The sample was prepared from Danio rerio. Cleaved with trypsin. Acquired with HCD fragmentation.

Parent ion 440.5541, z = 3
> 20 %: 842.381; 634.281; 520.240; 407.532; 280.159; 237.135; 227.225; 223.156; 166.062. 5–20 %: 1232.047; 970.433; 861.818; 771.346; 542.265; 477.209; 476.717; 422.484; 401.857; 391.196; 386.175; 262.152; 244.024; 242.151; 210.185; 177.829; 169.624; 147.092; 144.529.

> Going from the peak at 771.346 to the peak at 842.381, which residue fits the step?
A gap of 71.035 fits alanine (A), residue mass 71.037.

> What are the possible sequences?
1. VHIQAHNEESR: 0.99

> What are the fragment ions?
634.28 is y5, 407.53 is y10 3+, 237.14 is b2, 842.38 is y7, 520.24 is y4, 386.18 is y6 2+, 477.21 is y8-NH3 2+, 771.35 is y6, 970.43 is y8, 391.20 is y3, 476.72 is y8-H2O 2+, 542.27 is y9 2+, 242.15 is internal IQ, 262.15 is y2